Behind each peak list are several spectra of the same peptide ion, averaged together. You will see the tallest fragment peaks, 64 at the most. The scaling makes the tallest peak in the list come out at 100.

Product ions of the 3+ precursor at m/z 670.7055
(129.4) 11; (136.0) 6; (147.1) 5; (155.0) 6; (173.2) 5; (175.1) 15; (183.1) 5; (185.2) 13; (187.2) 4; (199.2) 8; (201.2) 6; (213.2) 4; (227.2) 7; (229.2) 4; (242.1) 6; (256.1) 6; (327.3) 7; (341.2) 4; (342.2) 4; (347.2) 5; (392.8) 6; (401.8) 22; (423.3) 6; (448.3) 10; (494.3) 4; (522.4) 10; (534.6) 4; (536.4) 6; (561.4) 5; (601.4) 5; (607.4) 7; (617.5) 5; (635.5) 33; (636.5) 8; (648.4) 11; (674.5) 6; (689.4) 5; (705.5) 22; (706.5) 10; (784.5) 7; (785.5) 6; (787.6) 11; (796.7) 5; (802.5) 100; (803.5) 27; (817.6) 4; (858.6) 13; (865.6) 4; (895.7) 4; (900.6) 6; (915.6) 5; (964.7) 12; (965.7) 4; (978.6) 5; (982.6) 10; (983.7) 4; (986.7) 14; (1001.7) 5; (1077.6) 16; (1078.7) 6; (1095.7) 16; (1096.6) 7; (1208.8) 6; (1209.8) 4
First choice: VLATHLPYSLLPGSITGDR
Chance of being right: 99%
Not ruled out: -
Chemical formula: C91H148N24O27
Calculated monoisotopic mass: 2009.0946 Da
Matched intensity: 66%
Annotation: 175.1 [y1] | 347.2 [y3] | 448.3 [y4] | 561.4 [y5] | 648.4 [y6] | 705.5 [y7] | 802.5 [y8] | 401.8 [y8^2+] | 915.6 [y9] | 213.2 [b2] | 522.4 [b5] | 635.5 [b6] | 895.7 [b8] | 982.6 [b9] | 1095.7 [b10] | 1208.8 [b11] | 784.5 [y8-H2O] | 617.5 [b6-H2O] | 964.7 [b9-H2O] | 1077.6 [b10-H2O] | 185.2 [a2] | 607.4 [a6] | 636.5 [b6 iso1] | 706.5 [y7 iso1] | 803.5 [y8 iso1] | 965.7 [b9-H2O iso1] | 983.7 [b9 iso1] | 1078.7 [b10-H2O iso1] | 1096.6 [b10 iso1] | 1209.8 [b11 iso1]

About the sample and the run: The sample derives from Zea mays. Precursors were fragmented using HCD. MS2 resolution: low (0.5 m/z tolerance).